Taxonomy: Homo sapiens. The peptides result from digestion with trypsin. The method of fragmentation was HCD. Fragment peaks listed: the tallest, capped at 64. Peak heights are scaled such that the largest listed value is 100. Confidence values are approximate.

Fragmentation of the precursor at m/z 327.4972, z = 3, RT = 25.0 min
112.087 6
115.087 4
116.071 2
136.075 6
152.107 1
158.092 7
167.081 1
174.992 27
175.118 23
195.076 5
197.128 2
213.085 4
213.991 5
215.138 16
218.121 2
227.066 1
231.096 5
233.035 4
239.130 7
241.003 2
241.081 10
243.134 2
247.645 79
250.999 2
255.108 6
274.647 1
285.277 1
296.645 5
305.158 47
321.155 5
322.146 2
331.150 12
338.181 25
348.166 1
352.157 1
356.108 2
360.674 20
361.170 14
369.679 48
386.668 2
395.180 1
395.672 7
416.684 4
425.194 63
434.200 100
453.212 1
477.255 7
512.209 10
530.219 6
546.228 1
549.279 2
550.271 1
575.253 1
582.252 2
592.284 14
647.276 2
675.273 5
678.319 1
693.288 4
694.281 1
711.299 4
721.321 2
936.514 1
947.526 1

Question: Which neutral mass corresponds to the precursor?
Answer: Evaluating 3 × (m/z − 1.00728) gives 979.470 Da.

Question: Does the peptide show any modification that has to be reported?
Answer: No reportable modification.

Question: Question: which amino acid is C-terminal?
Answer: Arginine, symbol R.

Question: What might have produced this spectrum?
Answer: LEEDRYR
P(correct): 0.99

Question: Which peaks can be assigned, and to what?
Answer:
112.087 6 R-NH3 immonium
115.087 4 n/a
116.071 2 n/a
136.075 6 Y immonium
152.107 1 n/a
158.092 7 y1-NH3
167.081 1 n/a
174.992 27 n/a
175.118 23 y1
195.076 5 n/a
197.128 2 n/a
213.085 4 n/a
213.991 5 n/a
215.138 16 a2
218.121 2 n/a
227.066 1 n/a
231.096 5 n/a
233.035 4 n/a
239.130 7 y3-NH3 2+
241.003 2 n/a
241.081 10 n/a
243.134 2 b2
247.645 79 y3 2+
250.999 2 n/a
255.108 6 n/a
274.647 1 n/a
285.277 1 n/a
296.645 5 y4-NH3 2+
305.158 47 y4 2+
321.155 5 y2-NH3
322.146 2 n/a
331.150 12 n/a
338.181 25 y2
348.166 1 n/a
352.157 1 n/a
356.108 2 n/a
360.674 20 y5-H2O 2+
361.170 14 n/a
369.679 48 y5 2+
386.668 2 n/a
395.180 1 n/a
395.672 7 n/a
416.684 4 n/a
425.194 63 y6-H2O 2+
434.200 100 y6 2+
453.212 1 n/a
477.255 7 y3-NH3
512.209 10 n/a
530.219 6 internal EEDR
546.228 1 n/a
549.279 2 n/a
550.271 1 n/a
575.253 1 n/a
582.252 2 n/a
592.284 14 y4-NH3
647.276 2 n/a
675.273 5 n/a
678.319 1 n/a
693.288 4 n/a
694.281 1 n/a
711.299 4 n/a
721.321 2 y5-NH3
936.514 1 n/a
947.526 1 n/a

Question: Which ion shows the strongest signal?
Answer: m/z 434.200, ion y6 2+, the last 6 residues (EEDRYR), charge 2+.

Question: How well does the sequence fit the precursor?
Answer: The calculated m/z comes out at 327.4980, for an error of -2.6 ppm.